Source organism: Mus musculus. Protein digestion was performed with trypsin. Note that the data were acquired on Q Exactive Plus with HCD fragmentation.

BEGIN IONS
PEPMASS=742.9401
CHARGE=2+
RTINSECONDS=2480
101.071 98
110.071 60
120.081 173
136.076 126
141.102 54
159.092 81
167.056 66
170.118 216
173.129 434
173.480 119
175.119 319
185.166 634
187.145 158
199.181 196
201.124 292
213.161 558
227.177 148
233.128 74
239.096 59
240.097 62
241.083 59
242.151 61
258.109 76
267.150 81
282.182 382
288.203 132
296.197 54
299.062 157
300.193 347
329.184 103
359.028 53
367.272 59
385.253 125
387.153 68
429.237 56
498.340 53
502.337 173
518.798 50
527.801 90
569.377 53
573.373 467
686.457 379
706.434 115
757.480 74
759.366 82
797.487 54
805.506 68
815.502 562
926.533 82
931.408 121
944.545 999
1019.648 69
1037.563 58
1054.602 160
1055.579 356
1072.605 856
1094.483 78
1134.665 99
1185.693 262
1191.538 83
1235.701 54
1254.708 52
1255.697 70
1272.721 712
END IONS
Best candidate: VLSLQEEIAK[hydroxyisobutyryl]LR
Posterior probability: 0.90
Error: +3.1 ppm | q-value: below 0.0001 | Protein match: Unconventional myosin-Va (Myo5a, Q99104) | Position in protein: 985-996 | Observed mass: 1483.866 Da
Fragment ions: y1 at 175.119; y2 at 288.203; y3 at 502.337; y4 at 573.373; y5 at 686.457; y6 at 815.502; y7 at 944.545; y8 at 1072.605; y9 at 1185.693; y10 at 1272.721; b2 at 213.161; b3 at 300.193; y6-H2O at 797.487; y7-H2O at 926.533; y8-H2O at 1054.602; y8-NH3 at 1055.579; y8-H2O++ at 527.801; y10-H2O at 1254.708; y10-NH3 at 1255.697; b3-H2O at 282.182; a2 at 185.166; int LS-CO at 173.129; int LS at 201.124; int QE-H2O at 240.097; int LQ at 242.151; int QE at 258.109; int SLQ at 329.184; int QEE at 387.153; immonium Q at 101.071